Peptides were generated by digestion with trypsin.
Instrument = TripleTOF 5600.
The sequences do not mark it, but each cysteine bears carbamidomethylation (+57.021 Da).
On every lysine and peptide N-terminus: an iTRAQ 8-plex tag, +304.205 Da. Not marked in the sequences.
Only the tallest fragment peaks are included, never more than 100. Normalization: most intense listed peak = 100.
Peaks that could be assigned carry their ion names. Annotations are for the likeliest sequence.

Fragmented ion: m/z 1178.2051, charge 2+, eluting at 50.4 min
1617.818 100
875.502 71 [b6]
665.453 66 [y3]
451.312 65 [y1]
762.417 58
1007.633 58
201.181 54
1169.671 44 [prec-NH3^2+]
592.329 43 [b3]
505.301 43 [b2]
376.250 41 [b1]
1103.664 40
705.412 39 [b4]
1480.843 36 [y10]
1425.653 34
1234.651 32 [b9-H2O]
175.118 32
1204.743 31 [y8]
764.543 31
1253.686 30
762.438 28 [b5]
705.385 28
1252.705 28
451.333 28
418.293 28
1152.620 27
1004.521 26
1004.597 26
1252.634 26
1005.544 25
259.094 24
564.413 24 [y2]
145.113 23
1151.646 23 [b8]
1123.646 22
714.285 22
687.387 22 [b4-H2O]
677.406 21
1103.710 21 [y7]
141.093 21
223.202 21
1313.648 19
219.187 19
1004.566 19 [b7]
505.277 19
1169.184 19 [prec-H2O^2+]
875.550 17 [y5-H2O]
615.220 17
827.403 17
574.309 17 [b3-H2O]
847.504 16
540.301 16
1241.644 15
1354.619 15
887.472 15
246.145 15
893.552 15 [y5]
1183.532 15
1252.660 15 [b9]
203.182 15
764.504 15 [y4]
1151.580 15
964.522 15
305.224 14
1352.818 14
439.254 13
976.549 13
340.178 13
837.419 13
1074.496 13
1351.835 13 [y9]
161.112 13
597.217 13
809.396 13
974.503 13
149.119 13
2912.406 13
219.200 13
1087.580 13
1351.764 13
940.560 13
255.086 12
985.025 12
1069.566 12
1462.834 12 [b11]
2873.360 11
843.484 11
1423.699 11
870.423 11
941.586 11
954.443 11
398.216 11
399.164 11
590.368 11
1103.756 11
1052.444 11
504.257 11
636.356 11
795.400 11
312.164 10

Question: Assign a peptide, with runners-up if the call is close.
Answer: AESLGIEFTPLEVTLK, 99%

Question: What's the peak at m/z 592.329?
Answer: The peak at m/z 592.329 is the ion b3, which here means the first 3 residues (AES), charge 1+.